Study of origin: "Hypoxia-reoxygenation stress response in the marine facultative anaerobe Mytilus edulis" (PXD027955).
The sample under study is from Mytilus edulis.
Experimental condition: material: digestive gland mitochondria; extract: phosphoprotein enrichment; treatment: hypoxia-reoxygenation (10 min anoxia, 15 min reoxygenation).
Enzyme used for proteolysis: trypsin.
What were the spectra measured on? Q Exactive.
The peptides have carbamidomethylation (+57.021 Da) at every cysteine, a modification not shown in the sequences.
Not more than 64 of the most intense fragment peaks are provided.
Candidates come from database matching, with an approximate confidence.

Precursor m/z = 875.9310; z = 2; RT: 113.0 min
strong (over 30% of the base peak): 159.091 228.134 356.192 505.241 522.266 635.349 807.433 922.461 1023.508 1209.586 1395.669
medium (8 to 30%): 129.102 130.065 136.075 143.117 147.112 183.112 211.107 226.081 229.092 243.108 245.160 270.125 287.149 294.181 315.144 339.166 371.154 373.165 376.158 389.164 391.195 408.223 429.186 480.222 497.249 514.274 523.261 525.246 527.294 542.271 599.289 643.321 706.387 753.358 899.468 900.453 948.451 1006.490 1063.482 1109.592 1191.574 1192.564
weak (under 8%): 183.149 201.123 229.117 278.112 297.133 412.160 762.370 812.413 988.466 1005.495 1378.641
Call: LNQWWTN[+0.9840]TAINNFK
Estimated confidence: almost certain
Monoisotopic mass: 1749.8475 Da | Neutral mass: 1749.847 Da
Annotation: y1-H2O at 129.10, y1 at 147.11, immonium W at 159.09, b2-NH3 at 211.11, b2 at 228.13, int. NN at 229.09, int. NQ at 243.11, int. QW-CO at 287.15, y2 at 294.18, int. QW at 315.14, b3-NH3 at 339.17, b3 at 356.19, int. WW at 373.17, int. NNF at 376.16, int. TN[+0.9840]TA at 389.16, y3-NH3 at 391.20, y3 at 408.22, int. NQW at 429.19, y4-NH3 at 505.24, a4 at 514.27, y4 at 522.27, b4-NH3 at 525.25, b4 at 542.27, y5 at 635.35, y6 at 706.39, y12-H2O++ at 753.36, y12++ at 762.37, y7 at 807.43, y8 at 922.46, y9-H2O at 1005.50, y9-NH3 at 1006.49, y9 at 1023.51, y10-H2O at 1191.57, y10-NH3 at 1192.56, y10 at 1209.59, y11-NH3 at 1378.64, y11 at 1395.67